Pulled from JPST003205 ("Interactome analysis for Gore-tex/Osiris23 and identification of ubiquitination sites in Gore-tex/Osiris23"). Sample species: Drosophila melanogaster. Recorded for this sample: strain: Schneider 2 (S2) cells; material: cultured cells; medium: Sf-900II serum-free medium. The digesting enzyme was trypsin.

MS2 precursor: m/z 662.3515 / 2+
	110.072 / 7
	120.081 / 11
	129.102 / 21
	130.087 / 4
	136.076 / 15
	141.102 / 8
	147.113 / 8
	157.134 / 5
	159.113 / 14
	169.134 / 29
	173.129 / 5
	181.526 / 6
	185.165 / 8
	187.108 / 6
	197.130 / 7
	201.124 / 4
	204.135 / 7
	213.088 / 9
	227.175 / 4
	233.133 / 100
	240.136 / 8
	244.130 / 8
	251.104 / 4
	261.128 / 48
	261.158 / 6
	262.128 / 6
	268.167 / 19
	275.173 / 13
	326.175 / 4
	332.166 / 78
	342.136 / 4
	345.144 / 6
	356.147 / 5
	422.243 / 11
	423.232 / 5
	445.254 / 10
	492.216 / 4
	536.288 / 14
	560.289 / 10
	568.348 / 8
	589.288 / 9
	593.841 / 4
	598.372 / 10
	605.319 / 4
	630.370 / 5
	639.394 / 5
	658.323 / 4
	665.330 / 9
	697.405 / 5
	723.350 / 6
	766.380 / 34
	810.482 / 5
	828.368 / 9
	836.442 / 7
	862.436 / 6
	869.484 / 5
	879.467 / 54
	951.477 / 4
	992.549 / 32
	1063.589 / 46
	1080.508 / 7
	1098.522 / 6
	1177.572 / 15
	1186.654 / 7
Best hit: M[Oxidation]IAILTENFAGK (99%)
Elemental formula: C59H98N14O18S
Cleavages seen: 10 of 11
Species: Drosophila melanogaster
Residues the ladder does not order: M1-I2
Assigned peaks:
	110.072 / 7 (?)
	120.081 / 11 (immonium F)
	129.102 / 21 (y1-H2O)
	130.087 / 4 (y1-NH3)
	136.076 / 15 (?)
	141.102 / 8 (?)
	147.113 / 8 (y1)
	157.134 / 5 (?)
	159.113 / 14 (?)
	169.134 / 29 (?)
	173.129 / 5 (?)
	181.526 / 6 (?)
	185.165 / 8 (?)
	187.108 / 6 (y2-NH3)
	197.130 / 7 (b2-CH4SO)
	201.124 / 4 (?)
	204.135 / 7 (y2)
	213.088 / 9 (?)
	227.175 / 4 (IL internal)
	233.133 / 100 (a2)
	240.136 / 8 (?)
	244.130 / 8 (?)
	251.104 / 4 (?)
	261.128 / 48 (b2)
	261.158 / 6 (?)
	262.128 / 6 (?)
	268.167 / 19 (b3-CH4SO)
	275.173 / 13 (y3)
	326.175 / 4 (?)
	332.166 / 78 (b3)
	342.136 / 4 (?)
	345.144 / 6 (TEN internal)
	356.147 / 5 (?)
	422.243 / 11 (y4)
	423.232 / 5 (?)
	445.254 / 10 (b4)
	492.216 / 4 (TENF internal)
	536.288 / 14 (y5)
	560.289 / 10 (?)
	568.348 / 8 (?)
	589.288 / 9 (?)
	593.841 / 4 (?)
	598.372 / 10 (?)
	605.319 / 4 (?)
	630.370 / 5 (?)
	639.394 / 5 (?)
	658.323 / 4 (?)
	665.330 / 9 (y6)
	697.405 / 5 (?)
	723.350 / 6 (?)
	766.380 / 34 (y7)
	810.482 / 5 (?)
	828.368 / 9 (?)
	836.442 / 7 (?)
	862.436 / 6 (y8-NH3)
	869.484 / 5 (?)
	879.467 / 54 (y8)
	951.477 / 4 (?)
	992.549 / 32 (y9)
	1063.589 / 46 (y10)
	1080.508 / 7 (?)
	1098.522 / 6 (?)
	1177.572 / 15 (?)
	1186.654 / 7 (?)